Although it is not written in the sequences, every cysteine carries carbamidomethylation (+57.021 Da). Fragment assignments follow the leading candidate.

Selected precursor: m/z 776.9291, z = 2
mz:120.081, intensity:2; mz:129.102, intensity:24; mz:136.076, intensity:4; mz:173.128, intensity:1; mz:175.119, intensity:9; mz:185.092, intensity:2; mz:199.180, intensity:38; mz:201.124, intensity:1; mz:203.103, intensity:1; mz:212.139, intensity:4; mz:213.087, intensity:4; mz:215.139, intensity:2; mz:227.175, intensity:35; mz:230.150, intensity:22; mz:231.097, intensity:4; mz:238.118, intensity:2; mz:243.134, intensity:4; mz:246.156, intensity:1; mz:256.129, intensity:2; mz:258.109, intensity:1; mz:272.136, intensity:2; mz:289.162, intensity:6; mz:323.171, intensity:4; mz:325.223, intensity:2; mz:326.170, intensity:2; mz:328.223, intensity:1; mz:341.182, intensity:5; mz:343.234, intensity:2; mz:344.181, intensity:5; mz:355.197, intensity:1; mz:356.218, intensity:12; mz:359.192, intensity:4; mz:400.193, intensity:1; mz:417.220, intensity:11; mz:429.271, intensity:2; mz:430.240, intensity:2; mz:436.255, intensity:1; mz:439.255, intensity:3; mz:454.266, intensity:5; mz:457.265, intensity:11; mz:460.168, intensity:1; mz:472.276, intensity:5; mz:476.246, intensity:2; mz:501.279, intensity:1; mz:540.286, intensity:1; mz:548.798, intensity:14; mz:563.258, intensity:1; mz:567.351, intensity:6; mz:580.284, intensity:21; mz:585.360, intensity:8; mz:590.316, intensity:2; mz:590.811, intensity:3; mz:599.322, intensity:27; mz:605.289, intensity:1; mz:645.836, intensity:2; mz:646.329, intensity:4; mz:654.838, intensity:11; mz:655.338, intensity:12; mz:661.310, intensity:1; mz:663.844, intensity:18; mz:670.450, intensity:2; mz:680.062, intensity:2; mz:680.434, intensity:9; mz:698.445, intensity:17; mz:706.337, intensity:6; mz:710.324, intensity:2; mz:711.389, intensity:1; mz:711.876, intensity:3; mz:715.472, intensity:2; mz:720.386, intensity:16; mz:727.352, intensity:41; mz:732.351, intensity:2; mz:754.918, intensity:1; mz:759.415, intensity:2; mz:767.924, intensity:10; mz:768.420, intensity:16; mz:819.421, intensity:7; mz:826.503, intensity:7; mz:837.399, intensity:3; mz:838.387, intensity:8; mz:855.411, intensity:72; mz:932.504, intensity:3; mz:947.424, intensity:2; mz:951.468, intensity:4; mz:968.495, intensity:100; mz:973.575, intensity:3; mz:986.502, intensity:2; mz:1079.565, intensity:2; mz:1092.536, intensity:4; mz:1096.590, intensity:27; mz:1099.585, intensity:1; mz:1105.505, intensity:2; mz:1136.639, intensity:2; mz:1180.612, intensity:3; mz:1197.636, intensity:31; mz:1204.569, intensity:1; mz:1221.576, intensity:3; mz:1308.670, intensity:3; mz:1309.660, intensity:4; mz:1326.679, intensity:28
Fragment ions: 175.119 is y1 +R, 289.162 is y2 +N, 417.220 is y3 +Q, 580.284 is y4 +Y, 727.352 is y5 +F, 855.411 is y6 +Q, 968.495 is y7 +L, 1096.590 is y8 +K, 548.798 is y8++, 1197.636 is y9 +T, 599.322 is y9++, 1326.679 is y10 +E, 663.844 is y10++, 720.386 is y11++ +L, 227.175 is b2 +LL, 356.218 is b3 +E, 457.265 is b4 +T, 585.360 is b5 +K, 698.445 is b6 +L, 826.503 is b7 +Q, 973.575 is b8 +F, 1136.639 is b9 +Y, 272.136 is y2-NH3, 400.193 is y3-NH3, 563.258 is y4-NH3, 710.324 is y5-NH3, 838.387 is y6-NH3, 951.468 is y7-NH3, 1079.565 is y8-NH3, 540.286 is y8-NH3++, 1180.612 is y9-NH3, 590.316 is y9-H2O++, 590.811 is y9-NH3++, 1308.670 is y10-H2O, 1309.660 is y10-NH3, 654.838 is y10-H2O++, 711.876 is y11-NH3++, 439.255 is b4-H2O, 567.351 is b5-H2O, 680.434 is b6-H2O, 199.180 is a2, 328.223 is a3, 429.271 is a4, 670.450 is a6, 767.924 is precursor-H2O++, 768.420 is precursor-NH3++, 203.103 is int. ET-CO, 212.139 is int. TK-H2O, 213.087 is int. ET-H2O, 215.139 is int. LE-CO, 230.150 is int. TK, 231.097 is int. ET, 243.134 is int. LE, 325.223 is int. TKL-H2O, 326.170 is int. LET-H2O, 341.182 is int. ETK-H2O, 343.234 is int. TKL, 344.181 is int. LET, 359.192 is int. ETK, 472.276 is int. LETK, 120.081 is imm. F, 136.076 is imm. Y, 655.338 is y10-H2O++ 13C
Potential peptides:
1. LLETKLQFYQNR: 0.99
Modifications: none; Elemental formula: C71H113N19O20; Backbone bonds with an ion: 11 of 11; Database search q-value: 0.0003; Measured neutral mass: 1551.844 Da

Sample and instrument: Sample organism: Homo sapiens. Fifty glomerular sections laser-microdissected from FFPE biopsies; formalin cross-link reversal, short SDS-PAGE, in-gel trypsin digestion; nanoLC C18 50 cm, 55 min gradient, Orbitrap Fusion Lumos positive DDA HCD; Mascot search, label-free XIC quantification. Recorded for this sample: material: laser-microdissected glomeruli from FFPE kidney allograft biopsy. Digested with trypsin. Acquisition was done on Orbitrap Fusion Lumos.